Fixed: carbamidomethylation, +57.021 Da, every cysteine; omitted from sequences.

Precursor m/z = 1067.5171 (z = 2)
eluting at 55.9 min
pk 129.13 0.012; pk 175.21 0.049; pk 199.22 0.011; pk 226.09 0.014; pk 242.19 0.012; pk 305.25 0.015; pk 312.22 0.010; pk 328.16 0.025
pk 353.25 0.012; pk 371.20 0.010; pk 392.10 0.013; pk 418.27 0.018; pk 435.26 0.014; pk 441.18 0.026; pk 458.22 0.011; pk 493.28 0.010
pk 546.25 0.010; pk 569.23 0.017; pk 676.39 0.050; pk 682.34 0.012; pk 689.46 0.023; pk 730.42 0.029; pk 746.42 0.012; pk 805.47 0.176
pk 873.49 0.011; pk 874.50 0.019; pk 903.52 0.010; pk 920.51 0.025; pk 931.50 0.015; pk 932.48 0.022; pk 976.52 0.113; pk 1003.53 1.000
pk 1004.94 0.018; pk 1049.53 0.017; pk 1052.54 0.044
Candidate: MSHHPSGLRAGFSSTSYRR, 0.60; KAAM(ox)KTAEEFLQQMNYSK, 0.20
The fragments do not clearly separate these candidates.
Neutral mass: 2133.020 Da
Fragment assignments under the best match: 175.21 y1, 328.16 a3, 1003.53 y8 or b9

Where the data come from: Species of origin: Homo sapiens. Experimental condition: run type: fraction series; strain: HCCLM3; material: cultured cells; health: hepatocellular carcinoma; medium: DMEM with 10% fetal bovine serum; extract: whole-cell lysate tryptic peptides, high-pH reversed-phase fractionated; fraction: 4. Proteins were cut into peptides with trypsin. Instrument and fragmentation method: Q Exactive HF, HCD. MS2 resolution: low (0.5 m/z tolerance).